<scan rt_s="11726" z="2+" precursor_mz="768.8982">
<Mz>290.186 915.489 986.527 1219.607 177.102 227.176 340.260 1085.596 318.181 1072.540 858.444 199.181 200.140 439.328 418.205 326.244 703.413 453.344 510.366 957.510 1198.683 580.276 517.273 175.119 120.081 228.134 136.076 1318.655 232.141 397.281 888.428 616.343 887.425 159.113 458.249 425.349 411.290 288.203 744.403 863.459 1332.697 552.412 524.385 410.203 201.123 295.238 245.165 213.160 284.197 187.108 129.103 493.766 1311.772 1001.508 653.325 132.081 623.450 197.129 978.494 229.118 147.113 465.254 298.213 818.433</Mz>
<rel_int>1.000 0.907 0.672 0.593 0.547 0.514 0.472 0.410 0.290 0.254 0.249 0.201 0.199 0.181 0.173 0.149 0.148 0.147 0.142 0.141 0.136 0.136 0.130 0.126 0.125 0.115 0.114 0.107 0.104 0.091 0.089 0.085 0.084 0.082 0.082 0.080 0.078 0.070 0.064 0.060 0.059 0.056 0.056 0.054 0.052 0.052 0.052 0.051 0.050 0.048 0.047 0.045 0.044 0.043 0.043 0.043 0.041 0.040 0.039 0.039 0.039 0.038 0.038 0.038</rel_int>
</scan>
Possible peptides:
1. [Carbamidomethyl]-FLFDVNQVVGEGR	80%
2. another sequence or form	20%
Precursor neutral mass: 1535.782 Da
Explained peaks: 120.081 [imm F], 175.119 [y1], 177.102 [a1], 232.141 [y2], 290.186 [a2], 318.181 [b2], 418.205 [y4], 465.254 [b3], 517.273 [y5], 580.276 [b4], 616.343 [y6], 744.403 [y7], 858.444 [y8], 957.510 [y9], 1072.540 [y10], 1219.607 [y11], 1332.697 [y12]

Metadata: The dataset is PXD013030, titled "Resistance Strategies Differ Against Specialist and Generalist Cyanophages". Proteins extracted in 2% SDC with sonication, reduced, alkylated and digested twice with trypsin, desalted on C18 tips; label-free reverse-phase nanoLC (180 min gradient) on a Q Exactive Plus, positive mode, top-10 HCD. The sample: organism: Synechococcus; treatment: cyanophage infection. The peptides result from digestion with trypsin. The technique used to fragment the peptides was HCD.